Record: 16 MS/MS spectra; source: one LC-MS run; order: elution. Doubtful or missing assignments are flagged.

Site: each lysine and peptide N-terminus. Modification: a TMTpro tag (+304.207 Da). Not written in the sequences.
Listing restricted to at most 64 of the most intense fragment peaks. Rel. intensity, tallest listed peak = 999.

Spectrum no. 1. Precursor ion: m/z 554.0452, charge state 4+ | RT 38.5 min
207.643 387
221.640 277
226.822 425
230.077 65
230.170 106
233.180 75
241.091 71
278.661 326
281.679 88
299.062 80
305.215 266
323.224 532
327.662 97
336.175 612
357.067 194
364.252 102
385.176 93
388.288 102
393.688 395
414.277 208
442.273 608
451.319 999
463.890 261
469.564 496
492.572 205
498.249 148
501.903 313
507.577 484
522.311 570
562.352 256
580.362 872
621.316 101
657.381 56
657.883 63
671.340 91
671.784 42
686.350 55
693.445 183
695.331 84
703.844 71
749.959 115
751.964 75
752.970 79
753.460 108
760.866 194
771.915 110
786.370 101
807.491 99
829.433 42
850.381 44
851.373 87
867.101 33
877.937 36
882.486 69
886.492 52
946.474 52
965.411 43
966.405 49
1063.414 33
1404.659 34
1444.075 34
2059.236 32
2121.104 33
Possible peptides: unknown
Observed mass: 2212.152 Da

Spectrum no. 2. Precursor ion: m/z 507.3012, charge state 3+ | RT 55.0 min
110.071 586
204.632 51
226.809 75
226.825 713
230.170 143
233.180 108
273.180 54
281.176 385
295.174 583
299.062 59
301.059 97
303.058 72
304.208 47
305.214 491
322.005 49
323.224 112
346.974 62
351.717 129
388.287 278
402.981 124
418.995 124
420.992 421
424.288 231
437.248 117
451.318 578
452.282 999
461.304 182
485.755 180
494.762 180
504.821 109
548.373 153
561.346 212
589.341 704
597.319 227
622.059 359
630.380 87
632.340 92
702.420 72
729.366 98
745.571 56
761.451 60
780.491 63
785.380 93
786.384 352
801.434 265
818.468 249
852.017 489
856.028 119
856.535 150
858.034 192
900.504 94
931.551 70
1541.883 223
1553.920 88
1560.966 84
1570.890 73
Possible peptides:
1) FHLGNN[-17.0265]VK, likely
Observed mass: 1518.882 Da
Fragment assignments: 110.071 = imm. H | 295.174 = b2^2 | 305.214 = whole tag | 351.717 = b3^2 | 424.288 = a1 | 437.248 = b5^2 | 451.318 = y1 | 452.282 = b1 | 485.755 = b6^2 | 561.346 = a2 | 589.341 = b2 | 630.380 = y3-NH3 | 702.420 = b3 | 761.451 = y4 | 801.434 = y5-NH3 | 818.468 = y5 | 931.551 = y6

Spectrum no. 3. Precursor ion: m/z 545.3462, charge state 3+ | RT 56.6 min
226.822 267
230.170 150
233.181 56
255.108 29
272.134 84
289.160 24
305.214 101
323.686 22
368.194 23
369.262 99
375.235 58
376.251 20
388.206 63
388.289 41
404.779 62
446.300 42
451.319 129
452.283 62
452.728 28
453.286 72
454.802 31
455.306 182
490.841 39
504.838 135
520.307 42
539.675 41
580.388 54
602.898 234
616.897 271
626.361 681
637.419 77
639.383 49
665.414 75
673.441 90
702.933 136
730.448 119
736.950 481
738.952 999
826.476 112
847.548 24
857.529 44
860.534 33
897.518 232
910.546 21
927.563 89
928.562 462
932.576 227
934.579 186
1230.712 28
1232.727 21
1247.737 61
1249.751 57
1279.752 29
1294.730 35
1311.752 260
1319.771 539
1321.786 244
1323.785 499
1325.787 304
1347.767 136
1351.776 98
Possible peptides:
1) KATVE[-18.0106]LLNR, probable
Observed mass: 1633.017 Da
Fragment assignments: 272.134 = y2-NH3 | 289.160 = y2 | 305.214 = whole tag | 369.262 = b1^2 | 404.779 = b2^2 | 446.300 = b3-H2O^2 | 455.306 = b3^2 | 504.838 = b4^2 | 539.675 = parent-NH3^3 | 616.897 = b6^2 | 626.361 = y5 | 673.441 = b7^2 | 826.476 = y7 | 897.518 = y8

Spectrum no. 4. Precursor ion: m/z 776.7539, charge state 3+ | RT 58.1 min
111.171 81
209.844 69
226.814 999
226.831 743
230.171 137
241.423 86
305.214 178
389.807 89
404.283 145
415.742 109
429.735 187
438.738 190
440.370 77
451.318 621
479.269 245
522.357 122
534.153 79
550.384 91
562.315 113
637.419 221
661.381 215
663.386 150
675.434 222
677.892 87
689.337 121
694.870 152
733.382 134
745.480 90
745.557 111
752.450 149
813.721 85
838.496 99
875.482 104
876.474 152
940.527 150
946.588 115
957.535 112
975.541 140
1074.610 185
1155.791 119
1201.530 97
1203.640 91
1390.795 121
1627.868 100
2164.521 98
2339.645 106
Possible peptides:
1) Q[+0.9840]QVNTVVENASTDSVK, likely
2) QQ[+0.9840]VNTVVENASTDSVK, unlikely
Positional isomers that this scan does not fully resolve.
Observed mass: 2327.240 Da
Fragment assignments, taking the likeliest candidate: 305.214 = whole tag | 451.318 = y1 | 550.384 = y2 | 562.315 = b2 | 637.419 = y3 | 661.381 = b3 | 752.450 = y4 | 876.474 = b5 | 940.527 = y6 | 957.535 = b6-H2O | 975.541 = b6 | 1074.610 = b7 | 1203.640 = b8

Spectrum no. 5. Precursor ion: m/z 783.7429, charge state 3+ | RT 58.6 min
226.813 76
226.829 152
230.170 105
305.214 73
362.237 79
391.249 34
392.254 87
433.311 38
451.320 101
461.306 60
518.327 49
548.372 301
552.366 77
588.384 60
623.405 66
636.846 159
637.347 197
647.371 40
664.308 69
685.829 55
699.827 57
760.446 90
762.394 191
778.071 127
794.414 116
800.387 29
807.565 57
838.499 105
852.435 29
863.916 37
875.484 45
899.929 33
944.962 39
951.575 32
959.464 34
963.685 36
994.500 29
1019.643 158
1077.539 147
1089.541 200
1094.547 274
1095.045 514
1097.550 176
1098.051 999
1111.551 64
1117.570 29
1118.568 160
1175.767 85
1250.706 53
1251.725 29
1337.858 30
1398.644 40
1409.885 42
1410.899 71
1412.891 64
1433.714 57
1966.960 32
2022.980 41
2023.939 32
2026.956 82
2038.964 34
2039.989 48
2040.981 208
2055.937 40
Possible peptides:
1) GVGEDISDGGNAISGAATK with a sodium ion in place of a proton (+21.982 Da); the site is not settled, probable
Observed mass: 2348.207 Da
Fragment assignments: 305.214 = whole tag | 362.237 = b1 | 433.311 = a2 | 451.320 = y1 | 461.306 = b2 | 518.327 = b3 | 552.366 = y2 | 623.405 = y3 | 647.371 = b4 | 762.394 = b5 | 778.071 = parent-NH3^3 | 794.414 = y14^2 | 838.499 = y6 | 875.484 = b6 | 944.962 = y17^2 | 951.575 = y7 | 994.500 = y18^2 | 1250.706 = y11 | 1398.644 = b12

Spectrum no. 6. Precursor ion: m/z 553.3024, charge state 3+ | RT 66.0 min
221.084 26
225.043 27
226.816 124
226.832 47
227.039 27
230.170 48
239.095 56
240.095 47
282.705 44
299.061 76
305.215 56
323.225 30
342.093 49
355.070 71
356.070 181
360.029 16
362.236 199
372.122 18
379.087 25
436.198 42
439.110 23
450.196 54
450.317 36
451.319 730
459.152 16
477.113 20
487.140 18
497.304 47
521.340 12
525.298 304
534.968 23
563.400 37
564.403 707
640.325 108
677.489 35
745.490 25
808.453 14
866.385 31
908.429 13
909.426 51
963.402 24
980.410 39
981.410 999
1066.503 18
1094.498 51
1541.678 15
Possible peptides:
1) GYDD[-18.0106]EDILK, possible
2) GYDDE[-18.0106]DILK, unlikely
3) GYDDED[-18.0106]ILK, unlikely
Positional isomers that this scan does not fully resolve.
Observed mass: 1656.885 Da
Fragment assignments, taking the likeliest candidate: 282.705 = y2^2 | 305.215 = whole tag | 342.093 = int(DD[-18.0106]E) | 362.236 = b1 | 451.319 = y1 | 497.304 = a2 | 525.298 = b2 | 564.403 = y2 | 640.325 = b3 | 677.489 = y3 | 866.385 = b5 | 963.402 = b6-H2O | 981.410 = b6 | 1066.503 = a7 | 1094.498 = b7

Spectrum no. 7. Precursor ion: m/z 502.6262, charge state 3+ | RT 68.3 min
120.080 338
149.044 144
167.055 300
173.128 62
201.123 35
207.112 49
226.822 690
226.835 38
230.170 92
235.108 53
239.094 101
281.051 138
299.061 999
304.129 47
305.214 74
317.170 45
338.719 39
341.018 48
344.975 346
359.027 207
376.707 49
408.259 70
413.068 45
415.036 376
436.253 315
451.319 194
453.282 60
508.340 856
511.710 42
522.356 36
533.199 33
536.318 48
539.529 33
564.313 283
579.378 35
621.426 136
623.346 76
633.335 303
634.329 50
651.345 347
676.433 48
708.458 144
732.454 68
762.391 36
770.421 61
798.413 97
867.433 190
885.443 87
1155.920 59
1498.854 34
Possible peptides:
1) MQSFSLGK, confident
Observed mass: 1504.857 Da | Specificity: one end was not made by the enzyme
Fragment assignments: 120.080 = imm. F | 173.128 = int(SL-CO) | 201.123 = int(SL) | 207.112 = int(SF-CO) | 235.108 = int(SF) | 305.214 = whole tag | 408.259 = a1 | 436.253 = b1 | 451.319 = y1 | 508.340 = y2 | 536.318 = a2 | 564.313 = b2 | 621.426 = y3 | 623.346 = a3 | 633.335 = b3-H2O | 651.345 = b3 | 708.458 = y4 | 770.421 = a4 | 798.413 = b4 | 867.433 = b5-H2O | 885.443 = b5

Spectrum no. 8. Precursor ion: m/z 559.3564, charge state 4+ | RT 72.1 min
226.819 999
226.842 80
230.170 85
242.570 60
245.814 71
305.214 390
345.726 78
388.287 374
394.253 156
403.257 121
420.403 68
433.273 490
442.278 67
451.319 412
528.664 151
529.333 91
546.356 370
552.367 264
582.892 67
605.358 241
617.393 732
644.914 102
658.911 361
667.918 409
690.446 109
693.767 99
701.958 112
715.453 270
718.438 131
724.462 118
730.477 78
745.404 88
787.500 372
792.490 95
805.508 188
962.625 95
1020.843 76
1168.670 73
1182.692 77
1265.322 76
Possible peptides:
1) QLALD[-18.0106]GKLPGVTK, probable
Observed mass: 2233.396 Da
Fragment assignments: 305.214 = whole tag | 345.726 = y4-H2O^2 | 394.253 = y5-H2O^2 | 403.257 = y5^2 | 433.273 = b1 | 451.319 = y1 | 529.333 = b2-NH3 | 546.356 = b2 | 552.367 = y2 | 617.393 = b3 | 658.911 = b7^2 | 690.446 = y4-H2O | 715.453 = b8^2 | 730.477 = b4 | 787.500 = y5-H2O | 792.490 = b10^2 | 805.508 = y5

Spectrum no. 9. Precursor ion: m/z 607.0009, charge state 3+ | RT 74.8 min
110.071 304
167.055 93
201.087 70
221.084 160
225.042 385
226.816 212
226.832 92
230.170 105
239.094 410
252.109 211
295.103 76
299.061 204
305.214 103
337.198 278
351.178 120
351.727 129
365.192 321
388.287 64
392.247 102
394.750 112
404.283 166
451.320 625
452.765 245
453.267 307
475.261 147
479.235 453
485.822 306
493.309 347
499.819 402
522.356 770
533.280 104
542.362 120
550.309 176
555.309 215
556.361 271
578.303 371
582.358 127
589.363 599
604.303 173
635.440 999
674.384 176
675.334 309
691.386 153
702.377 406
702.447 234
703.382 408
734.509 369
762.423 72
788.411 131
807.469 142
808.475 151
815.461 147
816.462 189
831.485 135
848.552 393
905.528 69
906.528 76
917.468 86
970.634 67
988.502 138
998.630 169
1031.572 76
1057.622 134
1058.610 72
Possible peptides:
1) VANLEAQ[+0.9840]LAEAQTR, probable
Observed mass: 1817.981 Da
Fragment assignments: 305.214 = whole tag | 404.283 = b1 | 475.261 = y4 | 589.363 = b3 | 604.303 = y5 | 675.334 = y6 | 702.447 = b4 | 831.485 = b5 | 917.468 = y8 | 988.502 = y9 | 1031.572 = b7

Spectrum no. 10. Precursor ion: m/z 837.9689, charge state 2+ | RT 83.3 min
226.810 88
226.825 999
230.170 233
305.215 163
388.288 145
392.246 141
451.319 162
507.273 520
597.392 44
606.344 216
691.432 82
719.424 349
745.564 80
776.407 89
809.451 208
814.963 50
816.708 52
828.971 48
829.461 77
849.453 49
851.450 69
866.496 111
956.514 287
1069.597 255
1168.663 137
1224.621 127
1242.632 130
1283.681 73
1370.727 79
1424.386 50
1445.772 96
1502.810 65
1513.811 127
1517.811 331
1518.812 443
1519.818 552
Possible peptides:
1) SDVLFN[-17.0265]FNK, unlikely
2) SDVLFNFN[-17.0265]K, unlikely
Positional isomers that this scan does not fully resolve.
Observed mass: 1673.923 Da
Fragment assignments, taking the likeliest candidate: 305.215 = whole tag | 392.246 = b1 | 451.319 = y1 | 507.273 = b2 | 606.344 = b3 | 691.432 = a4 | 719.424 = b4 | 809.451 = y4 | 828.971 = parent-H2O^2 | 829.461 = parent-NH3^2 | 866.496 = b5 | 956.514 = y5 | 1069.597 = y6 | 1168.663 = y7 | 1224.621 = b8

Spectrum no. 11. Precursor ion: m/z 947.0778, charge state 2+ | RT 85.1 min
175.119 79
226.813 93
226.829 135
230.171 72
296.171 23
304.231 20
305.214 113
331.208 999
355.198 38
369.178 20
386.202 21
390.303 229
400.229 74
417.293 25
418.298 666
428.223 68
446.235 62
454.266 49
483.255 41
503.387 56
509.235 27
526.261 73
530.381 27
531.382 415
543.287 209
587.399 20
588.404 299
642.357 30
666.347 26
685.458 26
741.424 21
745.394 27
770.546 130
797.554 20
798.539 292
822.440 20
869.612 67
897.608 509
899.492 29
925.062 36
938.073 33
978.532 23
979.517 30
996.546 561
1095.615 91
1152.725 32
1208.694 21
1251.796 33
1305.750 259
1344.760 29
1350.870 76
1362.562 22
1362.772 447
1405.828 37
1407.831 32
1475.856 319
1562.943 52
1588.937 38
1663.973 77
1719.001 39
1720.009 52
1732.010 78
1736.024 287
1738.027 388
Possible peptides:
1) LLGPIVPGTVVPN[+0.9840]GVR, confident
Observed mass: 1892.141 Da
Fragment assignments: 175.119 = y1 | 305.214 = whole tag | 331.208 = y3 | 355.198 = int(VPGT) | 369.178 = int(VPN[+0.9840]G) | 390.303 = a1 | 418.298 = b1 | 428.223 = y4-H2O | 446.235 = y4 | 454.266 = int(PGTVV) | 503.387 = a2 | 526.261 = y5-NH3 | 531.382 = b2 | 543.287 = y5 | 588.404 = b3 | 642.357 = y6 | 685.458 = b4 | 741.424 = y7 | 770.546 = a5 | 798.539 = b5 | 869.612 = a6 | 897.608 = b6 | 899.492 = y9 | 938.073 = parent-H2O^2 | 978.532 = y10-H2O | 979.517 = y10-NH3 | 996.546 = y10 | 1095.615 = y11 | 1152.725 = b9 | 1208.694 = y12 | 1251.796 = b10 | 1305.750 = y13 | 1344.760 = y14-H2O | 1350.870 = b11 | 1362.772 = y14 | 1475.856 = y15 | 1562.943 = b13

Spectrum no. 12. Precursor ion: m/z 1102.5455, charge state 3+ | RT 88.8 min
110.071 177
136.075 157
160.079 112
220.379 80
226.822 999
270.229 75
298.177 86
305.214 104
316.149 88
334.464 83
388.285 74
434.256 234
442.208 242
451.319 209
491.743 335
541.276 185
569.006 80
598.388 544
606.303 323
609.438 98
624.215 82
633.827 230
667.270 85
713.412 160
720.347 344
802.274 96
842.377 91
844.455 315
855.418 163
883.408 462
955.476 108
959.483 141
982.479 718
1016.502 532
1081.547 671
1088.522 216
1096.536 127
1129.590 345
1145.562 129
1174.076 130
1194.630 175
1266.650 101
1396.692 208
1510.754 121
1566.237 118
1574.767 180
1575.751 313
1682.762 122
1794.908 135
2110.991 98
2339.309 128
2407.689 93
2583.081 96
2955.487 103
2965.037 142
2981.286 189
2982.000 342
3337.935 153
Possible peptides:
1) EGDNYVVLSDILGDEDHLGDMDFK selected as M+1, confident
Observed mass: 3304.615 Da (M+1 peak)
Fragment assignments: 110.071 = imm. H | 136.075 = imm. Y | 305.214 = whole tag | 316.149 = int(LSD) | 434.256 = b1 | 451.319 = y1 | 598.388 = y2 | 606.303 = b3 | 633.827 = y8^2 | 713.412 = y3 | 720.347 = b4 | 844.455 = y4 | 855.418 = a5 | 883.408 = b5 | 959.483 = y5 | 982.479 = b6 | 1016.502 = y6 | 1081.547 = b7 | 1088.522 = b17^2 | 1096.536 = parent-NH3^3 | 1129.590 = y7 | 1194.630 = b8 | 1266.650 = y8 | 1396.692 = b10 | 1682.762 = y12 | 1794.908 = b14 | 2110.991 = y16

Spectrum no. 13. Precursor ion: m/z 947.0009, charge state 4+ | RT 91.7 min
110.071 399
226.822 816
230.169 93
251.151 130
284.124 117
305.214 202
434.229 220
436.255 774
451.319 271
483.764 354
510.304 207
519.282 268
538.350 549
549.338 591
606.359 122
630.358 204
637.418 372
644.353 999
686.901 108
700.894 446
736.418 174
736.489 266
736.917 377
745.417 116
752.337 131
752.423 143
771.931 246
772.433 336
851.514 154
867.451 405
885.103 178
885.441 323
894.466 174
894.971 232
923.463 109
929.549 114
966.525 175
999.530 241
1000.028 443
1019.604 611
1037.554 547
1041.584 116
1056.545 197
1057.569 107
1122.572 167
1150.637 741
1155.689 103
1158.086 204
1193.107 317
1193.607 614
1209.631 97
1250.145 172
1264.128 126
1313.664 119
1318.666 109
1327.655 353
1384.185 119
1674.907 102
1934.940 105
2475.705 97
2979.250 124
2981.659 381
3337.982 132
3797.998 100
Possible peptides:
1) TFAQDVALHIAAMNPMAISSEQIPADVVSK with a sodium ion in place of a proton (+21.982 Da) (unlocalised), probable
Observed mass: 3783.974 Da
Fragment assignments: 110.071 = imm. H | 251.151 = int(LH) | 284.124 = int(PAD) | 305.214 = whole tag | 451.319 = y1 | 510.304 = y7^2 | 538.350 = y2 | 606.359 = b3-H2O | 637.418 = y3 | 644.353 = b9^2 | 700.894 = b10^2 | 736.418 = b11^2 | 736.489 = y4 | 752.423 = b4 | 771.931 = b12^2 | 772.433 = b12^2 isotope | 851.514 = y5 | 867.451 = b5 | 894.466 = b14^2 | 894.971 = b14^2 isotope | 966.525 = b6 | 999.530 = y16^2 | 1000.028 = y16^2 isotope | 1019.604 = y7 | 1037.554 = b7 | 1056.545 = y17^2 | 1150.637 = b8 | 1193.107 = y20^2 | 1193.607 = y20^2 isotope

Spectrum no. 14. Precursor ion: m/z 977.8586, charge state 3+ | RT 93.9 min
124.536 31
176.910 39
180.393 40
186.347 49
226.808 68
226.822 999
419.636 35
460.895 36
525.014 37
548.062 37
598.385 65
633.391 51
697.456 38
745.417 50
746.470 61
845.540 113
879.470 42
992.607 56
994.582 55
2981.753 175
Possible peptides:
1) ITNIVFMGMGEPLDNPEAVFK selected as M+1, probable
Observed mass: 2930.554 Da (M+1 peak)
Fragment assignments: 598.385 = y2 | 633.391 = b3 | 697.456 = y3 | 746.470 = b4 | 845.540 = b5 | 992.607 = b6 | 994.582 = y6

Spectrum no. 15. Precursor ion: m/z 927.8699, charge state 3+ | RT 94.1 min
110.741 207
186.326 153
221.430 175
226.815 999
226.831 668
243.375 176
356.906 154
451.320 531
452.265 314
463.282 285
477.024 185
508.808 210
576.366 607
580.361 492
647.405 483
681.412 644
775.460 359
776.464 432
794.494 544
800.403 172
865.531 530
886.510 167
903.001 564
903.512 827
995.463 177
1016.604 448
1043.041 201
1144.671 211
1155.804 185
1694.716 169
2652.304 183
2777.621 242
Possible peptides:
1) GTIAQQLQN[+0.9840]GFLNLLALTEK, likely
2) GTIAQQLQNGFLN[+0.9840]LLALTEK, unlikely
Observed mass: 2780.588 Da
Fragment assignments, taking the likeliest candidate: 451.320 = y1 | 463.282 = b2 | 576.366 = b3 | 580.361 = y2 | 647.405 = b4 | 681.412 = y3 | 775.460 = b5 | 794.494 = y4 | 865.531 = y5 | 903.512 = b6 | 1016.604 = b7 | 1144.671 = b8

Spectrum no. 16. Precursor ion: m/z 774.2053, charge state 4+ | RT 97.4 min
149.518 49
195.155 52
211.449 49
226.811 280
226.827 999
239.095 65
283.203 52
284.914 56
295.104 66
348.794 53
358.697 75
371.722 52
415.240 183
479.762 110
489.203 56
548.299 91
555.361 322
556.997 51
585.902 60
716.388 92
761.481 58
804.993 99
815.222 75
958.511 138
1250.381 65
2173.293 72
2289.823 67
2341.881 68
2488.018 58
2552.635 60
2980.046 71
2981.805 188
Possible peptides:
1) ENPALELQATISALLDPEKK selected as M+1, probable
Observed mass: 3092.792 Da (M+1 peak)
Fragment assignments: 548.299 = b2 | 555.361 = y4^2 | 716.388 = b4 | 761.481 = y8^2 | 804.993 = y9^2 | 958.511 = b6

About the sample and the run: Digestion: trypsin. The instrument was Orbitrap Fusion Lumos.